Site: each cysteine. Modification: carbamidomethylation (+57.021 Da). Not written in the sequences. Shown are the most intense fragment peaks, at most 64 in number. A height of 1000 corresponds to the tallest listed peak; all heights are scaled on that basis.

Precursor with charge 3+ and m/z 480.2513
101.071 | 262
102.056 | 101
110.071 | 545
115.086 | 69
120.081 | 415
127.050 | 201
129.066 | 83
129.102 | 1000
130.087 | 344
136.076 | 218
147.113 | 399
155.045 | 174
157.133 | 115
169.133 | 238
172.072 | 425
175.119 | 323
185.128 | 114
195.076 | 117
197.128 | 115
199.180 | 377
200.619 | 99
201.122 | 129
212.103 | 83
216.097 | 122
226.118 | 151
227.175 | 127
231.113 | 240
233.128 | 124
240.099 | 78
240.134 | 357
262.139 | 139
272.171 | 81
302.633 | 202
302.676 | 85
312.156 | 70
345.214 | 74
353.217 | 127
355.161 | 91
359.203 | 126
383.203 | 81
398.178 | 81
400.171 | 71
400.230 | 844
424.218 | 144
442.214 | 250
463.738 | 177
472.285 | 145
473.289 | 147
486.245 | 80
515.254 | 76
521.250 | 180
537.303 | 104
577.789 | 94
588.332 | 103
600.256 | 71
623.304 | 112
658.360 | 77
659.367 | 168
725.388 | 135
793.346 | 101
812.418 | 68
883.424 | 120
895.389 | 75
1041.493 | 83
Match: GNIIDGGSHGLGVDK
Probability correct: 0.90
Mods: none
Molecular formula: C60H99N19O22
Monoisotopic mass: 1437.7212 Da
Precursor error: +7.5 ppm
Taxon: Echinococcus multilocularis
Precursor neutral mass: 1437.732 Da
Annotated peaks:
101.071 | 262 (?)
102.056 | 101 (?)
110.071 | 545 (H immonium)
115.086 | 69 (?)
120.081 | 415 (?)
127.050 | 201 (?)
129.066 | 83 (?)
129.102 | 1000 (y1-H2O)
130.087 | 344 (y1-NH3)
136.076 | 218 (?)
147.113 | 399 (y1)
155.045 | 174 (b2-NH3)
157.133 | 115 (?)
169.133 | 238 (?)
172.072 | 425 (b2)
175.119 | 323 (?)
185.128 | 114 (?)
195.076 | 117 (?)
197.128 | 115 (?)
199.180 | 377 (?)
200.619 | 99 (?)
201.122 | 129 (?)
212.103 | 83 (?)
216.097 | 122 (?)
226.118 | 151 (?)
227.175 | 127 (?)
231.113 | 240 (?)
233.128 | 124 (?)
240.099 | 78 (?)
240.134 | 357 (?)
262.139 | 139 (y2)
272.171 | 81 (?)
302.633 | 202 (?)
302.676 | 85 (?)
312.156 | 70 (?)
345.214 | 74 (?)
353.217 | 127 (?)
355.161 | 91 (?)
359.203 | 126 (?)
383.203 | 81 (?)
398.178 | 81 (?)
400.171 | 71 (?)
400.230 | 844 (?)
424.218 | 144 (?)
442.214 | 250 (?)
463.738 | 177 (y10^2)
472.285 | 145 (?)
473.289 | 147 (?)
486.245 | 80 (?)
515.254 | 76 (?)
521.250 | 180 (y11^2)
537.303 | 104 (?)
577.789 | 94 (y12^2)
588.332 | 103 (y6)
600.256 | 71 (?)
623.304 | 112 (?)
658.360 | 77 (?)
659.367 | 168 (?)
725.388 | 135 (y7)
793.346 | 101 (?)
812.418 | 68 (y8)
883.424 | 120 (?)
895.389 | 75 (?)
1041.493 | 83 (y11)

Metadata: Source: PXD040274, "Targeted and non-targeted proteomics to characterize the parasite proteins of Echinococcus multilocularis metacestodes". The biological source of the sample is Echinococcus multilocularis. Recorded for this sample: material: metacestode vesicle tissue; method: nanoLC C18, Q Exactive, data-dependent label-free. The peptides result from digestion with trypsin. Fragment ions were generated by HCD.